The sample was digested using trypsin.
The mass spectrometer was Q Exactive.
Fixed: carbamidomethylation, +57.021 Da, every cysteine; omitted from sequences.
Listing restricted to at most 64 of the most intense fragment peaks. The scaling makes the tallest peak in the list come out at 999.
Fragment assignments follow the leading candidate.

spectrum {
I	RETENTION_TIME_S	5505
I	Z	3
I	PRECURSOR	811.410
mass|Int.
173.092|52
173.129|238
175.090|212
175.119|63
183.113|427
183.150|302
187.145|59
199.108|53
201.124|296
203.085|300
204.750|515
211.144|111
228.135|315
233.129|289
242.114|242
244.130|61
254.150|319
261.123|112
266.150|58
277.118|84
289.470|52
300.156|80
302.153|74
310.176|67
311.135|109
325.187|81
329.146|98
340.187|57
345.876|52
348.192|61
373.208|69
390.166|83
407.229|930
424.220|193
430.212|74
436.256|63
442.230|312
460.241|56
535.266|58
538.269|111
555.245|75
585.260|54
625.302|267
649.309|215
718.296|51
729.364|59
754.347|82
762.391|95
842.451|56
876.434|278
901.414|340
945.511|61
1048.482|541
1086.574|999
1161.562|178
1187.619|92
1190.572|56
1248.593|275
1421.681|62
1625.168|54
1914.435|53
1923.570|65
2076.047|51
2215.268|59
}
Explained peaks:
175.119 → y1
535.266 → y4
649.309 → y5
762.391 → y6
876.434 → y7
1086.574 → y9
1187.619 → y10
203.085 → b2
302.153 → b3
430.212 → b4
729.364 → b7
842.451 → b8
175.090 → a2
300.156 → int. IGE
325.187 → int. PLN
Assignment: AMVQIGELSANMTPLNINQMTR
Probability: 99%
Intensity explained: 25%
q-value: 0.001
Neutral mass: 2431.208 Da